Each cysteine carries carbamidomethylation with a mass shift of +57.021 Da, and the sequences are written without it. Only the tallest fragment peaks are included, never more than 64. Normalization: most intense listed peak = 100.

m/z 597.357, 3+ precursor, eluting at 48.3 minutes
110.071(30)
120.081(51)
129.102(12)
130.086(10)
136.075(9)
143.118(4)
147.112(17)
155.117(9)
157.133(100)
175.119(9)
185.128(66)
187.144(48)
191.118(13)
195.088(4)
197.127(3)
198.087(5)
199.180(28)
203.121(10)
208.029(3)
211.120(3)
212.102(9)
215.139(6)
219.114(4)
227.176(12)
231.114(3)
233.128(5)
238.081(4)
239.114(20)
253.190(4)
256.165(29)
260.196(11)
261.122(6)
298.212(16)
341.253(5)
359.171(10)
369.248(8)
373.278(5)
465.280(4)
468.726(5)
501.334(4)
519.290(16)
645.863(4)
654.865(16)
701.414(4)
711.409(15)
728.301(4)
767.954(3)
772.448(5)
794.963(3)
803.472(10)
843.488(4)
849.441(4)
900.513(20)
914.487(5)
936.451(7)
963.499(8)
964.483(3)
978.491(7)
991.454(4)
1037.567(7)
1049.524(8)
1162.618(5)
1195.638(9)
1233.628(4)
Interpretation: AIAIIIGTHGAAAEQLLK, 0.99
Matched intensity: 70% | Bond coverage: 14 of 17 | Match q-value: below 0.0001 | Neutral mass: 1789.049 Da
Assigned peaks: 147.112: y1 +K, 260.196: y2 +L, 373.278: y3 +L, 187.144: y3++, 501.334: y4 +Q, 701.414: y6 +AE, 772.448: y7 +A, 843.488: y8 +A, 900.513: y9 +G, 1037.567: y10 +H, 519.290: y10++, 1195.638: y12 +GT, 654.865: y13++ +I, 711.409: y14++ +I, 767.954: y15++ +I, 803.472: y16++ +A, 185.128: b2 +AI, 256.165: b3 +A, 369.248: b4 +I, 129.102: y1-H2O, 130.086: y1-NH3, 645.863: y13-H2O++, 794.963: y16-NH3++, 465.280: b10-H2O++, 157.133: a2, 341.253: a4, 195.088: internal-HG, 199.180: internal-II-CO, 211.120: internal-TH-CO, 227.176: internal-II, 239.114: internal-TH, 298.212: internal-IAI, 110.071: imm H

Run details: The enzyme used for digestion was trypsin. MS instrument: Q Exactive | fragmentation: HCD.